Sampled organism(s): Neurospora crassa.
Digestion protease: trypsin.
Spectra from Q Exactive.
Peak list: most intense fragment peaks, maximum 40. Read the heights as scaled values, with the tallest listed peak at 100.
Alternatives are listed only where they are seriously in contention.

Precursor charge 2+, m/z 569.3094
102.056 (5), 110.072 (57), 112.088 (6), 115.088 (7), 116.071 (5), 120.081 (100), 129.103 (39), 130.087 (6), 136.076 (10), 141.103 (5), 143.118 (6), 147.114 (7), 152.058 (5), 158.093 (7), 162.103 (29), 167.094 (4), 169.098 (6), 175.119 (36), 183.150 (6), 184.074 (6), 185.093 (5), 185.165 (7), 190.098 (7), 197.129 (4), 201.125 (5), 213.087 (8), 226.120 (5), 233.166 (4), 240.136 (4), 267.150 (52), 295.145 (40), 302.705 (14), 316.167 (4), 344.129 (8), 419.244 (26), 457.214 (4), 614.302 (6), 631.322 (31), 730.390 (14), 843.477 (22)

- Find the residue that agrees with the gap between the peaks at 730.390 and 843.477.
  Observed difference: 113.087. Matching residue: leucine or isoleucine (L/I). Residue mass: 113.084.

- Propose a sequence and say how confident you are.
  * FFIVPDMLR	very strong, 99%

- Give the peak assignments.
  R-NH3 immonium	112.088
F immonium	120.081
y1-NH3+	158.093
y1+	175.119
int PD-CO	185.093
int VP	197.129
int PD	213.087
a2+	267.150
b2+	295.145
y5++	316.167
int PDM	344.129
y3+	419.244
int PDML	457.214
y5-NH3+	614.302
y5+	631.322
y6+	730.390
y7+	843.477